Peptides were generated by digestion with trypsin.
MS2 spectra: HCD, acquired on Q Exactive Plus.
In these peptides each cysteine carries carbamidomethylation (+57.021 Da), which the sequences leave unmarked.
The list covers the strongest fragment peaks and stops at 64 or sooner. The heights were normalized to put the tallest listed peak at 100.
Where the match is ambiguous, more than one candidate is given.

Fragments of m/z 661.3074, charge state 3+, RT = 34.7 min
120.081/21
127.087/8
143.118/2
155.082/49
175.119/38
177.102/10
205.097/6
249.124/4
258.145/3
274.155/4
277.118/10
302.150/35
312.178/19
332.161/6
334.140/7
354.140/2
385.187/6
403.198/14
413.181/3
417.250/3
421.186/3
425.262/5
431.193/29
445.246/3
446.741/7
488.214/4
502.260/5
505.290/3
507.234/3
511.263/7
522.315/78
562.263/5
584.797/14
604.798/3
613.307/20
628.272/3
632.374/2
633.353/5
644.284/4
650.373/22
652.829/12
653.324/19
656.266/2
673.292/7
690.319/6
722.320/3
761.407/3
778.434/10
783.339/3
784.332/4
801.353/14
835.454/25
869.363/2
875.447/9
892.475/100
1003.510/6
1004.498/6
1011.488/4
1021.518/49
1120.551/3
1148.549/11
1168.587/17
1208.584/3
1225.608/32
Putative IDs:
#1 ASNAGGVAVSGLEM(ox)SQNAM(ox)R, 0.90
Modified residues: oxidation on M14 and oxidation on M19
Formula: C77H132N26O31S2
Theoretical neutral mass: 1980.8993 Da
Precursor mass error: +0.5 ppm
Share of listed intensity explained: 6%
Order taken from the database: A1-V9, S10-E13, S15-Q16, N17-M19
Fragment ions: 175.12 = y1, 507.23 = y4, 628.27 = y11++, 722.32 = y6, 869.36 = y7